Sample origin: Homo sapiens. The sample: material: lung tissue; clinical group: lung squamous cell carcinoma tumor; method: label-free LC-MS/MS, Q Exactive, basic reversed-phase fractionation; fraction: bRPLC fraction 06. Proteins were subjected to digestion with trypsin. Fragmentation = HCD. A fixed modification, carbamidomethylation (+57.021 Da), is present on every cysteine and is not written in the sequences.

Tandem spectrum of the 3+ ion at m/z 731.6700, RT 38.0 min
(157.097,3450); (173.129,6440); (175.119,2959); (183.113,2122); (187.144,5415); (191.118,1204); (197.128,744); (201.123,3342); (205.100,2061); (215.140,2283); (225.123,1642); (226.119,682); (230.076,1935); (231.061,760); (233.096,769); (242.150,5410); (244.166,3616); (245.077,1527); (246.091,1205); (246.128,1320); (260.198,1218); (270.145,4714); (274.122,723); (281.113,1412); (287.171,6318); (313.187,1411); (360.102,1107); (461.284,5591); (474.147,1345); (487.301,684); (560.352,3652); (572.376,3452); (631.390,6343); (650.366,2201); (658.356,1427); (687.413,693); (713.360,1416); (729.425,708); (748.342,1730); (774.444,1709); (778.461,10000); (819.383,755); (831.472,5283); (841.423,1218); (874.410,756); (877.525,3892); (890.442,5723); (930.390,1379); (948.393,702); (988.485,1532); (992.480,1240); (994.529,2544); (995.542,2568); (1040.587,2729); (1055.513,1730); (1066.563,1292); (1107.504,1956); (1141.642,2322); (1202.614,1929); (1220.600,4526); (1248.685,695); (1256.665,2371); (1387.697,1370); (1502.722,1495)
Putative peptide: VTMNDEDMDTYVFAVGTRK at M+1, likely, 75%; or VTMN[Deamidated]DEDMDTYVFAVGTRK, long shot, 15%
Protein: PAT complex subunit CCDC47 (CCDC47, Q96A33)
Organism: Homo sapiens
Peak annotations (first sequence):
461.284  y4
560.352  y5
631.390  y6
778.461  y7
877.525  y8
1040.587  y9
1141.642  y10
1256.665  y11
1387.697  y12
1502.722  y13
201.123  b2
183.113  b2-H2O
173.129  a2
360.102  internal DED
474.147  internal NDED